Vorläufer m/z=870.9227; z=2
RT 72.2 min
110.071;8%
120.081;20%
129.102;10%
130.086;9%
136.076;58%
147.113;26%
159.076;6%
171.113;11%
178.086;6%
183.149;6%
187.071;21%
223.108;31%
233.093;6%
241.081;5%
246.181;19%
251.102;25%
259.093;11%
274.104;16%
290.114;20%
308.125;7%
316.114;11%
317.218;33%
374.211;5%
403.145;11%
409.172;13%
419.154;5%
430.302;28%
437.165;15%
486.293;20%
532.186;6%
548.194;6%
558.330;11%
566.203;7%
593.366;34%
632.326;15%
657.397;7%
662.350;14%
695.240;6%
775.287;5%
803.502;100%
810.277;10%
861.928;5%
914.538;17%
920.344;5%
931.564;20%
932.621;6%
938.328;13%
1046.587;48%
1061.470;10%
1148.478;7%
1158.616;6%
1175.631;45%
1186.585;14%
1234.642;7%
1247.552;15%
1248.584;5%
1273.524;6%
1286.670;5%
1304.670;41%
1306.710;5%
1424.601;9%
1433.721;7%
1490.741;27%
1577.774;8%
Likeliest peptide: YSGEEEDQPIYLAVK (near certain, 99%)
Chemical formula: C78H117N17O28
Precursor error: +3.1 ppm
Explained intensity: 80%
Cleavages seen: 13 of 14
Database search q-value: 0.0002
Source protein: Neudesin (Nenf, Q6IUR5)
Protein's organism: Rattus norvegicus
Order not shown by the fragments: P9-I10
Interpreted peaks: y1-H2O 129.102, y1-NH3 130.086, immonium Y 136.076, y1 147.113, int GE-CO 159.076, int AV 171.113, int GE 187.071, a2 223.108, b2-H2O 233.093, int EE-H2O 241.081, y2 246.181, b2 251.102, int EE 259.093, int SGE 274.104, b3-H2O 290.114, b3 308.125, int GEE 316.114, y3 317.218, int SGEE 403.145, a4 409.172, b4-H2O 419.154, y4 430.302, b4 437.165, b5-H2O 548.194, int PIYLA 558.330, b5 566.203, y5 593.366, int PIYLAV 657.397, y7 803.502, b7 810.277, y8-NH3 914.538, y8 931.564, b8 938.328, y9 1046.587, b10 1148.478, y10-NH3 1158.616, y10 1175.631, y11-H2O 1286.670, y11 1304.670, y12 1433.721, y13 1490.741, y14 1577.774

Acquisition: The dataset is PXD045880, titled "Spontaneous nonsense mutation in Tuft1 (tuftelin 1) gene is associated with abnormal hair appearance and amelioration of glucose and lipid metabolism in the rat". The sample is from Rattus norvegicus. Conditions of this sample: strain: BXH6 recombinant inbred; material: liver; genotype: Tuft1 nonsense mutant. Cleaved with trypsin. For these measurements the instrument was Orbitrap Exploris 480 and fragmentation was done by HCD.